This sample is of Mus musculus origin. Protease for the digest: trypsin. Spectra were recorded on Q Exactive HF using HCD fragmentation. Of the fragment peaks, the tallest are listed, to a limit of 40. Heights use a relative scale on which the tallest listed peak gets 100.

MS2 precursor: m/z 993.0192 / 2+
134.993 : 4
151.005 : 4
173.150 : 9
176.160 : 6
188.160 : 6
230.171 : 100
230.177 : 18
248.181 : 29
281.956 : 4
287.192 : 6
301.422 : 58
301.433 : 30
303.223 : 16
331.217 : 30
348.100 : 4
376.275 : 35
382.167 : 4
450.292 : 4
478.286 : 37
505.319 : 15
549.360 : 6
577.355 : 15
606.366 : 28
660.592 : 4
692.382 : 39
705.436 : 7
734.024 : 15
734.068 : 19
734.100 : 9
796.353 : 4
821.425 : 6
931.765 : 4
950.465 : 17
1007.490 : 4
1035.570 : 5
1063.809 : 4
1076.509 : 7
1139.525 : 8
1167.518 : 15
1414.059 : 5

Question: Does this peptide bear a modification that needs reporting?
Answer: Modified: yes (a TMT 6/10/11-plex tag on the N-terminus, carbamidomethylation on C8 and a TMT 6/10/11-plex tag on K13).

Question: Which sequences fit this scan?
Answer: [TMT6plex]-TFVDEEGC[Carbamidomethyl]IVTEK[TMT6plex]
Probability: 0.99
Alternatives: none found

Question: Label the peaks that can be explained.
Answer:
- y1, 376.275
- y2, 505.319
- y3, 606.366
- y4, 705.436
- y7, 1035.570
- b1, 331.217
- b2, 478.286
- b3, 577.355
- b4, 692.382
- b5, 821.425
- b6, 950.465
- b7, 1007.490
- b8, 1167.518
- a1, 303.223
- a2, 450.292
- a3, 549.360
- a8, 1139.525
- cleaved tag, 230.171

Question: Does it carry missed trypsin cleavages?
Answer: It has none.

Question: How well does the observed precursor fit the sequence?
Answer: The error is +0.5 ppm relative to the theoretical m/z of 993.0187.

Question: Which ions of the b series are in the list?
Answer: b1, b2, b3, b4, b5, b6, b7 and b8.

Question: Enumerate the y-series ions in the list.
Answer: y1, y2, y3, y4 and y7.